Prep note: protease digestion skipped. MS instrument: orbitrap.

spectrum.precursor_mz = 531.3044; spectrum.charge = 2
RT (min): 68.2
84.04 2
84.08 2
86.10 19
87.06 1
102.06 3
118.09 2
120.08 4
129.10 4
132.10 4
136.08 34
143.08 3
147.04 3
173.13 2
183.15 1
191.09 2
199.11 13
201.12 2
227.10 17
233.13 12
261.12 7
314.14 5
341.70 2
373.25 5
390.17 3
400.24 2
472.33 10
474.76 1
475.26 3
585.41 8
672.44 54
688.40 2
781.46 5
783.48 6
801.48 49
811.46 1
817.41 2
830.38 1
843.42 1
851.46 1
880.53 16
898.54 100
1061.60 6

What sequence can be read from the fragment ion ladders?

Given a precursor m/z of 531.3044 and a charge of 2+, the neutral mass equals 1060.594 Da.

y ions: C-terminus first, starting mass water plus a proton (19.018):
y1 118.09: +99.07 = V
y3 373.25: +255.16 = perhaps R + V (order unknown)
y4 472.33: +99.08 = V
y5 585.41: +113.08 = L/I
y6 672.44: +87.03 = S
y7 801.48: +129.04 = E
y8 898.54: +97.06 = P
What remains between the final y ion and the whole peptide (MH+)? 163.06 = Y

Series: b; read from: N-terminus; start: a proton (1.007):
b2 261.12: +260.11 = perhaps L/I + M(+15.99), or P + Y (order unknown)
b3 390.17: +129.05 = E

These steps get as far as YPESLV[gap 255.16]V, leaving the gaps open. L is written for L/I.

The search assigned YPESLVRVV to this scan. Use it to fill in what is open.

255.16: RV, 255.170 by calculation
The whole peptide comes to 1060.592 Da, against 1060.594 measured.

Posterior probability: 99%
Peak labels: {"immonium E-H2O": 84.04, "immonium L/I": 86.10, "immonium E": 102.06, "y1": 118.09, "immonium Y": 136.08, "SL-CO internal": 173.13, "PE-CO internal": 199.11, "SL internal": 201.12, "PE internal": 227.10, "a2": 233.13, "b2": 261.12, "PES internal": 314.14, "y3": 373.25, "b3": 390.17, "y4": 472.33, "y5": 585.41, "y6": 672.44, "y7-H2O": 783.48, "y7": 801.48, "y8-H2O": 880.53, "y8": 898.54, "prec": 1061.60}